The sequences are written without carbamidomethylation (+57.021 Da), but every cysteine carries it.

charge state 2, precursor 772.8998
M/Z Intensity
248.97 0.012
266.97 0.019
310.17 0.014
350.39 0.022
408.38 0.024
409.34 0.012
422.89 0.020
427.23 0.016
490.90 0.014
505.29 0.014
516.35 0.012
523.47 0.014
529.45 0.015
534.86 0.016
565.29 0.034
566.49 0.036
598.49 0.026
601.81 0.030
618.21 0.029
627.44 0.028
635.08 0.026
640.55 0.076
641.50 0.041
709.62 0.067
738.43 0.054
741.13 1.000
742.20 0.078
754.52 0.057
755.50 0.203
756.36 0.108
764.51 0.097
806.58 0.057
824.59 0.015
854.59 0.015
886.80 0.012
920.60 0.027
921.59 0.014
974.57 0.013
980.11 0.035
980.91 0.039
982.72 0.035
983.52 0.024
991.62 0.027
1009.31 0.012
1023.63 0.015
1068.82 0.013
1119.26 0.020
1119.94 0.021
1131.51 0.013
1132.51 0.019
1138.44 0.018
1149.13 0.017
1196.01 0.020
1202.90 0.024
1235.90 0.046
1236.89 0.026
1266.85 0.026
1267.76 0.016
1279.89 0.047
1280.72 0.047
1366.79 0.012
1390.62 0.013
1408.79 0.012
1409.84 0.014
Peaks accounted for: y3 (350.39); y9 (982.72); y12 (1235.90); b9 (980.91); b12 (1266.85); y9 isotope (983.52); y12 isotope (1236.89); b12 isotope (1267.76)
Proposed sequence: M(ox)R(+6)PGVACSVSQAQK(+4) - unlikely

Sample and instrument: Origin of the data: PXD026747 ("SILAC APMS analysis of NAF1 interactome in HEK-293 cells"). The sample comes from Homo sapiens. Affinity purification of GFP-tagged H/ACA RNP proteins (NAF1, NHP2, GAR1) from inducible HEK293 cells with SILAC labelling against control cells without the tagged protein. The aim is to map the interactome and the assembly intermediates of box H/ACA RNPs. enzyme=trypsin. Analysis was carried out on LTQ Orbitrap Elite. MS2 resolution: low (0.5 m/z tolerance).